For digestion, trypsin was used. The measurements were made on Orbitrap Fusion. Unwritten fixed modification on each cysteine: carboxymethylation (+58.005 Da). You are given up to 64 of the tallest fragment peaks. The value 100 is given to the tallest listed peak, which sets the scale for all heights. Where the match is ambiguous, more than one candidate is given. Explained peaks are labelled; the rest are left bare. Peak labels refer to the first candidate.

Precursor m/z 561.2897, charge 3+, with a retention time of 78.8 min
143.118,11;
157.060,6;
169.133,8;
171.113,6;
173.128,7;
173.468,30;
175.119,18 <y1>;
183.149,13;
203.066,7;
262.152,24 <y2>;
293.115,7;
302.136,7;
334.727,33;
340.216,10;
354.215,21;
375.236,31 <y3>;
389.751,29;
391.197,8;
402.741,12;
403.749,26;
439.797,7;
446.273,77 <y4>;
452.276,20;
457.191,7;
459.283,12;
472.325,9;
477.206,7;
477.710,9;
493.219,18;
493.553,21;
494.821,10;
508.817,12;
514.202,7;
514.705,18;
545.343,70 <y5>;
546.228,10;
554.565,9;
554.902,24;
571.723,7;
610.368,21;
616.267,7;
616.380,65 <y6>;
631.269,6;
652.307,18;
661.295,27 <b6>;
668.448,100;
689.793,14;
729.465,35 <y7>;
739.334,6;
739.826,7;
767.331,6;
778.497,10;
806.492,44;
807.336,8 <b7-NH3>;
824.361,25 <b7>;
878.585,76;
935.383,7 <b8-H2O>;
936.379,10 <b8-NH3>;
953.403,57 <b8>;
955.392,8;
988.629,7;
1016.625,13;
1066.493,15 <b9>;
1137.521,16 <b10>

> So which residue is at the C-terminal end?
Arginine, i.e. R.

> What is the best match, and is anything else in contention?
YPQTGNYELAVALSR - confident

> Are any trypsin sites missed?
Count: 0.

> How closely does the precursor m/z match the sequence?
The theoretical value, m/z 561.2897, yields a relative error of +0.1 ppm.